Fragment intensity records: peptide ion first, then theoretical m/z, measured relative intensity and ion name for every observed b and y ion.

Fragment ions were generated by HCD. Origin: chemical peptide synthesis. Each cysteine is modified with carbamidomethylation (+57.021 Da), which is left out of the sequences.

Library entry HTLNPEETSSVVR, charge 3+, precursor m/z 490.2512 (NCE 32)
175.119 | 42.36 = y1,
233.624 | 2.75 = b4++,
239.114 | 14.76 = b2,
274.187 | 13.54 = y2,
282.150 | 5.77 = b5++,
324.687 | 0.91 = y6++,
346.672 | 7.64 = b6++,
352.198 | 11.00 = b3,
373.256 | 9.36 = y3,
411.193 | 3.54 = b7++,
453.730 | 0.63 = y8++,
460.288 | 23.62 = y4,
461.717 | 2.77 = b8++,
466.241 | 100.00 = b4,
502.256 | 6.09 = y9++,
547.320 | 28.93 = y5,
559.278 | 0.88 = y10++,
563.294 | 3.51 = b5,
598.283 | 0.20 = b11++,
615.820 | 0.70 = y11++,
648.367 | 44.14 = y6,
692.336 | 16.19 = b6,
777.410 | 44.04 = y7,
821.379 | 9.50 = b7,
906.453 | 3.16 = y8,
922.427 | 0.83 = b8,
1195.559 | 0.52 = b11

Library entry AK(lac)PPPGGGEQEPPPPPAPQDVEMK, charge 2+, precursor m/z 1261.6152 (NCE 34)
147.113 | 7.60 = y1,
272.160 | 28.81 = b2,
278.153 | 17.92 = y2,
369.213 | 6.70 = b3,
407.196 | 10.10 = y3,
506.264 | 11.36 = y4,
846.403 | 71.83 = y7,
1014.492 | 25.95 = y9,
1028.986 | 8.64 = y20++,
1077.512 | 23.50 = y21++,
1111.545 | 62.79 = y10,
1126.039 | 76.56 = y22++,
1208.598 | 100.00 = y11,
1305.651 | 40.41 = y12,
1314.632 | 7.13 = b13,
1402.703 | 76.90 = y13

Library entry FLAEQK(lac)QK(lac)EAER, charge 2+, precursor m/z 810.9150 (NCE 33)
175.119 | 100.00 = y1,
261.160 | 15.47 = b2,
504.241 | 13.33 = y4,
704.357 | 20.80 = y5,
832.416 | 13.99 = y6,
1032.532 | 14.67 = y7,
1160.591 | 11.52 = y8,
1289.633 | 15.47 = y9,
1360.670 | 23.63 = y10

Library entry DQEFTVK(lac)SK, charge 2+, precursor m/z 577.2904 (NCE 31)
147.113 | 20.37 = y1,
234.145 | 28.66 = y2,
244.093 | 100.00 = b2,
317.692 | 1.72 = y5++,
373.135 | 26.44 = b3,
391.226 | 2.22 = y6++,
434.261 | 58.30 = y3,
504.238 | 1.48 = b8++,
520.204 | 0.96 = b4,
533.329 | 37.52 = y4,
621.251 | 0.86 = b5,
634.377 | 49.44 = y5,
781.445 | 57.03 = y6,
910.488 | 51.17 = y7

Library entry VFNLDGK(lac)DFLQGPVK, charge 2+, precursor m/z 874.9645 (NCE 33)
147.113 | 94.73 = y1,
247.144 | 57.47 = b2,
343.234 | 24.96 = y3,
361.187 | 82.96 = b3,
400.255 | 80.96 = y4,
528.314 | 42.97 = y5,
641.398 | 23.63 = y6,
788.466 | 35.16 = y7,
903.493 | 64.84 = y8,
1160.631 | 75.34 = y10,
1275.658 | 100.00 = y11,
1388.742 | 23.54 = y12

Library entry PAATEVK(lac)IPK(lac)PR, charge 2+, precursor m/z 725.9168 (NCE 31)
169.097 | 67.68 = b2,
175.119 | 76.51 = y1,
240.134 | 49.46 = b3,
272.172 | 15.34 = y2,
385.208 | 0.41 = b7++,
470.225 | 23.36 = b5,
472.288 | 5.33 = y3,
569.341 | 100.00 = y4,
682.425 | 37.77 = y5,
769.409 | 17.59 = b7,
882.493 | 9.00 = b8,
882.541 | 54.59 = y6,
981.609 | 29.54 = y7,
1110.652 | 23.24 = y8,
1211.699 | 22.80 = y9,
1282.737 | 26.49 = y10,
1353.774 | 5.56 = y11

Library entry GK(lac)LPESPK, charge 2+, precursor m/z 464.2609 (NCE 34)
147.113 | 18.40 = y1,
244.166 | 38.04 = y2,
258.145 | 82.86 = b2,
279.150 | 3.45 = y5++,
331.198 | 32.47 = y3,
371.229 | 10.23 = b3,
460.240 | 4.63 = y4,
468.282 | 1.14 = b4,
557.293 | 100.00 = y5,
670.377 | 56.79 = y6

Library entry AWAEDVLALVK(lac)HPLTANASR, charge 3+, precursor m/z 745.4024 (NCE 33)
175.119 | 12.57 = y1,
258.124 | 58.11 = b2,
262.151 | 2.99 = y2,
329.161 | 9.83 = b3,
415.230 | 3.66 = y8++,
447.231 | 3.59 = y4,
483.759 | 7.07 = y9++,
518.268 | 5.53 = y5,
573.230 | 2.76 = b5,
583.817 | 10.05 = y10++,
619.316 | 10.05 = y6,
633.352 | 7.02 = y11++,
689.894 | 8.56 = y12++,
703.377 | 2.62 = b12++,
725.412 | 16.41 = y13++,
732.400 | 4.43 = y7,
781.954 | 20.85 = y14++,
829.453 | 100.00 = y8,
889.002 | 5.26 = y16++,
953.523 | 8.10 = y17++,
966.512 | 54.35 = y9,
989.042 | 23.86 = y18++,
1166.628 | 36.01 = y10,
1265.696 | 24.76 = y11,
1378.780 | 16.81 = y12,
1449.817 | 14.06 = y13

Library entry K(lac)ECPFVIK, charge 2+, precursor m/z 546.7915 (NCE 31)
147.113 | 100.00 = y1,
260.197 | 68.41 = y2,
330.166 | 35.72 = b2,
359.265 | 9.77 = y3,
506.334 | 6.47 = y4,
603.386 | 39.18 = y5,
734.318 | 1.06 = b5,
946.470 | 5.20 = b7